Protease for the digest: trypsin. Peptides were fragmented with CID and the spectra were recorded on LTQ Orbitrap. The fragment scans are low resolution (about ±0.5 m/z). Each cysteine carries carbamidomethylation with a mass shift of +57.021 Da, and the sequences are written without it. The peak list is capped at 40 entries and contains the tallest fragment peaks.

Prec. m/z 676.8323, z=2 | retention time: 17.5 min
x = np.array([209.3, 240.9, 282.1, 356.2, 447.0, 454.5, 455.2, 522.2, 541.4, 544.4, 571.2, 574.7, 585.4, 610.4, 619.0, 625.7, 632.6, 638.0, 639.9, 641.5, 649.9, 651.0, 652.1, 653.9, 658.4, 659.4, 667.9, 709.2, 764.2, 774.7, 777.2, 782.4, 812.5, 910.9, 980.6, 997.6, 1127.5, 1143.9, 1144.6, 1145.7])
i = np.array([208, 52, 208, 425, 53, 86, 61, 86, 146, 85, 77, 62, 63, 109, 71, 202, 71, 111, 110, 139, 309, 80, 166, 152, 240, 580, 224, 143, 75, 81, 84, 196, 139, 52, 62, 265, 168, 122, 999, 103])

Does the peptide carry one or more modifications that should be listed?
Modifications to report: none.

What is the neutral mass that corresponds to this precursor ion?
The expression (m/z − 1.00728) × 2 evaluates to 1351.650 Da.

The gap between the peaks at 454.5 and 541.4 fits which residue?
Observed difference: 86.9. Matching residue: serine (S). Residue mass: 87.0.

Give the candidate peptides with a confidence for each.
AHFSQIQSSGYK
Conf.: confident, 99%

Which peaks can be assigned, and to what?
454.5,y(4)
541.4,y(5)
782.4,y(7)
997.6,y(9)
1144.6,y(10)
641.5,y(11)++
209.3,b(2)
356.2,b(3)
571.2,b(5)
812.5,b(7)
447.0,y(8)-H2O++
980.6,y(9)-NH3
632.6,y(11)-H2O++
667.9,p-H2O++
1145.7,y(10) iso1

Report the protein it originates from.
Cold shock protein 2 (cspL, A0A1F2PKT1, Acetobacterium wieringae), residues 28 to 39; the same sequence is also encoded elsewhere (other genes: 1).

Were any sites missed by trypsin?
No.

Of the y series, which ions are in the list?
y4, y5, y7, y9, y10 and y11.

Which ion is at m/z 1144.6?
mz=1144.6; ion=y(10); description=the last 10 residues (FSQIQSSGYK), charge 1+